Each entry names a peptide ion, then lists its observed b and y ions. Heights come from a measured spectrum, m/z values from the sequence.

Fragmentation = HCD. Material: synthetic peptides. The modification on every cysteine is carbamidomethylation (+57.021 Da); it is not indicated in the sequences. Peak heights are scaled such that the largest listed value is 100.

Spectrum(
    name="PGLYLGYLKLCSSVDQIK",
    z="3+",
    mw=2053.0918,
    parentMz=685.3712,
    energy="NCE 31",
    MZ=[147.113, 155.081, 260.197, 268.166, 388.255, 431.229, 468.726, 503.282, 503.292, 544.313, 559.834, 589.316, 601.334, 602.351, 645.858, 689.383, 727.390, 755.900, 764.398, 776.415, 776.416, 812.442, 833.929, 877.482, 893.974, 936.445, 950.516, 979.027, 1005.577, 1049.530, 1177.625, 1290.709, 1510.793],
    relInt=[30.0, 86.9, 14.1, 92.7, 14.1, 49.6, 3.2, 13.8, 13.8, 25.1, 6.2, 22.4, 10.4, 13.4, 14.8, 16.0, 18.6, 100.0, 32.0, 33.4, 33.4, 73.3, 7.2, 20.1, 79.4, 48.6, 24.7, 51.8, 5.0, 41.9, 16.9, 6.3, 4.7],
    ion=["y1", "b2", "y2", "b3", "y3", "b4", "y8++", "y4", "b9++", "b5", "b10++", "y10++", "b6", "y5", "y11++", "y6", "y12++", "y13++", "b7", "y7", "b14++", "y14++", "b15++", "b8", "y15++", "y8", "y16++", "y17++", "b9", "y9", "y10", "y11", "y13"]
)

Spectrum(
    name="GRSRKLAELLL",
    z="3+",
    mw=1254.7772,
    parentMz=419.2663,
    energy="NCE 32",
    MZ=[132.102, 214.130, 245.186, 349.725, 385.243, 449.764, 457.263, 506.307, 562.849, 898.522, 1011.606],
    relInt=[31.6, 1.3, 5.0, 0.7, 3.7, 78.9, 1.5, 100.0, 61.3, 2.0, 1.9],
    ion=["y1", "b2", "y2", "b6++", "b7++", "b8++", "b4", "b9++", "b10++", "b8", "b9"]
)

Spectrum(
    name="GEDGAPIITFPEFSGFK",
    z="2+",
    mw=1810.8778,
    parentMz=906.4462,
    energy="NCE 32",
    MZ=[147.113, 187.071, 294.181, 302.098, 351.203, 359.120, 430.157, 438.235, 527.210, 585.303, 640.294, 691.871, 714.346, 753.378, 811.398, 958.467, 1059.515, 1172.599, 1285.683, 1382.735],
    relInt=[2.8, 16.0, 1.5, 12.5, 5.8, 3.9, 12.1, 10.8, 0.9, 15.7, 3.8, 11.3, 3.3, 3.2, 100.0, 40.2, 66.3, 60.1, 10.9, 67.6],
    ion=["y1", "b2", "y2", "b3", "y3", "b4", "b5", "y4", "b6", "y5", "b7", "y12++", "y6", "b8", "y7", "y8", "y9", "y10", "y11", "y12"]
)

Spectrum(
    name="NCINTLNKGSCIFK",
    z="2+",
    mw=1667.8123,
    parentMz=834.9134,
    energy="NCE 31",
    MZ=[147.113, 275.081, 294.181, 388.165, 407.265, 502.208, 567.296, 641.335, 697.877, 711.349, 777.892, 839.444, 953.487, 1066.571, 1167.619, 1281.662, 1394.746],
    relInt=[48.0, 100.0, 61.9, 45.0, 7.8, 8.8, 6.5, 6.9, 23.0, 32.2, 26.4, 19.0, 42.2, 27.5, 31.5, 58.6, 24.7],
    ion=["y1", "b2", "y2", "b3", "y3", "b4", "y4", "y11++", "y12++", "y6", "y13++", "y7", "y8", "y9", "y10", "y11", "y12"]
)

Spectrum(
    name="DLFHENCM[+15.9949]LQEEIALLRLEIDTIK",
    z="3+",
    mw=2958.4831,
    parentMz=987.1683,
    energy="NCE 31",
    MZ=[147.113, 229.118, 260.197, 361.245, 376.187, 476.271, 513.246, 532.202, 588.744, 589.356, 642.288, 642.898, 652.774, 699.440, 717.295, 718.398, 756.331, 763.961, 781.816, 828.483, 831.482, 892.512, 916.362, 1022.572, 1063.397, 1065.011, 1100.667, 1102.587, 1159.608, 1176.481, 1186.075, 1213.751, 1224.130, 1242.617, 1292.659, 1300.130, 1304.540, 1350.654, 1397.873, 1407.196, 1562.625],
    relInt=[87.8, 30.0, 37.2, 100.0, 7.3, 23.3, 67.5, 8.4, 6.2, 23.3, 68.3, 6.1, 8.9, 17.4, 19.8, 8.5, 24.4, 11.9, 13.6, 9.9, 6.1, 10.9, 9.3, 13.0, 14.7, 13.0, 6.9, 20.2, 51.2, 19.3, 18.1, 11.5, 58.2, 9.3, 25.9, 44.3, 12.0, 28.8, 8.0, 11.1, 9.8],
    ion=["y1", "b2", "y2", "y3", "b3", "y4", "b4", "b8++", "b9++", "y5", "b5", "y11++", "b10++", "y12++", "b11++", "y6", "b6", "y13++", "b12++", "y14++", "y7", "y15++", "b7", "y17++", "b8", "b17++", "y9", "y18++", "y19++", "b9", "b19++", "y10", "y20++", "b20++", "y21++", "b21++", "b10", "b22++", "y12", "b23++", "b12"]
)

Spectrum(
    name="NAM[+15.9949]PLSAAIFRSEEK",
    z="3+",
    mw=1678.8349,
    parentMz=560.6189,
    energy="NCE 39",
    MZ=[147.113, 186.087, 276.155, 333.123, 454.745, 490.264, 492.230, 525.783, 569.299, 625.841, 638.329, 648.331, 674.367, 795.400, 908.484, 979.521, 1050.558, 1137.590, 1250.674],
    relInt=[58.5, 39.5, 11.5, 25.0, 3.4, 10.0, 7.5, 10.1, 31.2, 15.6, 4.7, 10.2, 28.6, 34.8, 33.0, 40.7, 35.4, 100.0, 23.3],
    ion=["y1", "b2", "y2", "b3", "y7++", "y8++", "y4", "y9++", "y10++", "y11++", "b12++", "y5", "y12++", "y6", "y7", "y8", "y9", "y10", "y11"]
)

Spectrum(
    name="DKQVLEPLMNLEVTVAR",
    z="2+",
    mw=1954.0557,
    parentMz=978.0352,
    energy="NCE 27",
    MZ=[175.119, 244.129, 372.188, 446.272, 471.256, 545.341, 584.340, 621.847, 713.383, 901.510, 920.522, 1032.551, 1242.688, 1371.730, 1484.814, 1583.883],
    relInt=[10.2, 7.9, 15.2, 6.6, 24.4, 6.5, 19.7, 4.8, 47.1, 5.5, 7.9, 6.5, 100.0, 21.4, 13.7, 5.7],
    ion=["y1", "b2", "b3", "y4", "b4", "y5", "b5", "y11++", "b6", "y8", "y16++", "y9", "y11", "y12", "y13", "y14"]
)

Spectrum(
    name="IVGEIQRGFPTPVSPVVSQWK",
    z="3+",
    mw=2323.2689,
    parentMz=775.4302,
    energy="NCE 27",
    MZ=[147.113, 213.160, 270.181, 333.192, 399.224, 422.240, 465.756, 500.782, 548.283, 549.309, 563.816, 599.833, 614.340, 647.351, 648.359, 843.472, 906.991, 930.504, 963.533, 1000.557, 1029.573, 1056.565, 1106.100, 1126.625, 1198.658, 1324.726],
    relInt=[11.8, 37.3, 5.1, 6.4, 15.0, 18.4, 11.9, 6.2, 15.4, 6.2, 48.0, 9.7, 5.0, 15.1, 9.7, 54.2, 12.2, 50.3, 22.4, 42.4, 10.5, 100.0, 11.6, 48.9, 33.1, 11.3],
    ion=["y1", "b2", "b3", "y2", "b4", "y7++", "y8++", "b9++", "y4", "b10++", "y10++", "b11++", "y11++", "y5", "b12++", "y7", "y16++", "y8", "y17++", "b9", "y9", "y19++", "y20++", "y10", "b11", "y12"]
)

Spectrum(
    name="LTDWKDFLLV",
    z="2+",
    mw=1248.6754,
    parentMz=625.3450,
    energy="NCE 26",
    MZ=[118.086, 215.139, 231.170, 330.166, 344.254, 453.721, 510.263, 516.245, 566.805, 568.803, 644.340, 734.445, 759.367, 906.436, 920.524, 1019.520, 1035.551, 1132.604, 1136.599],
    relInt=[14.6, 16.5, 36.5, 5.2, 0.7, 3.5, 10.1, 4.7, 5.3, 0.4, 2.5, 5.9, 3.7, 23.4, 7.2, 100.0, 24.7, 20.2, 8.2],
    ion=["y1", "b2", "y2", "b3", "y3", "b7++", "b8++", "b4", "b9++", "y9++", "b5", "y6", "b6", "b7", "y7", "b8", "y8", "b9", "y9"]
)

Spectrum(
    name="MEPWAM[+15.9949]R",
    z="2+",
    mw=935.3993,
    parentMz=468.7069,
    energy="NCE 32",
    MZ=[175.119, 261.090, 290.139, 322.154, 338.665, 358.143, 393.191, 579.271, 676.324, 805.366],
    relInt=[6.1, 24.5, 1.3, 3.9, 100.0, 0.6, 29.2, 35.1, 63.8, 2.2],
    ion=["y1", "b2", "y4++", "y2", "y5++", "b3", "y3", "y4", "y5", "y6"]
)

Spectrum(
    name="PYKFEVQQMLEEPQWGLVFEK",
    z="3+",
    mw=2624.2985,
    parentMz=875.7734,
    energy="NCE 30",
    MZ=[147.113, 261.123, 276.155, 389.218, 423.224, 446.732, 503.771, 510.761, 522.292, 536.287, 552.298, 576.281, 632.823, 635.376, 665.329, 692.398, 697.345, 761.866, 764.398, 874.422, 878.477, 892.456, 1006.536, 1020.515, 1103.588, 1151.555, 1232.631, 1264.630, 1264.639, 1361.674, 1393.682, 1474.758, 1522.725, 1605.798],
    relInt=[10.9, 10.1, 8.6, 12.7, 35.6, 5.0, 3.3, 25.7, 18.7, 5.7, 58.6, 17.2, 3.3, 6.4, 11.6, 34.3, 10.7, 6.3, 17.3, 3.6, 37.4, 13.5, 8.6, 20.2, 100.0, 14.1, 23.6, 7.7, 7.7, 24.2, 6.9, 11.5, 13.4, 3.6],
    ion=["y1", "b2", "y2", "b3", "y3", "b7++", "y8++", "b8++", "y4", "b4", "y9++", "b9++", "b10++", "y5", "b5", "y6", "b11++", "b12++", "b6", "b14++", "y7", "b7", "y8", "b8", "y9", "b9", "y10", "y20++", "b10", "y11", "b11", "y12", "b12", "y13"]
)

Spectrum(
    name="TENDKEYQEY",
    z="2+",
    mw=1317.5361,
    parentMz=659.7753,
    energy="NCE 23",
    MZ=[182.081, 231.098, 311.124, 345.140, 439.182, 440.688, 460.167, 487.709, 504.717, 544.730, 569.238, 588.262, 602.246, 609.251, 717.305, 731.288, 859.383, 880.368, 974.410, 1008.427, 1088.453, 1137.469, 1217.496],
    relInt=[45.2, 66.5, 30.6, 5.9, 12.1, 2.1, 8.6, 2.0, 34.1, 3.0, 100.0, 6.2, 4.9, 2.7, 15.5, 2.4, 6.9, 32.6, 12.3, 75.5, 66.9, 38.9, 1.8],
    ion=["y1", "b2", "y2", "b3", "y3", "b7++", "b4", "y7++", "b8++", "y8++", "b9++", "b5", "y4", "y9++", "b6", "y5", "y6", "b7", "y7", "b8", "y8", "b9", "y9"]
)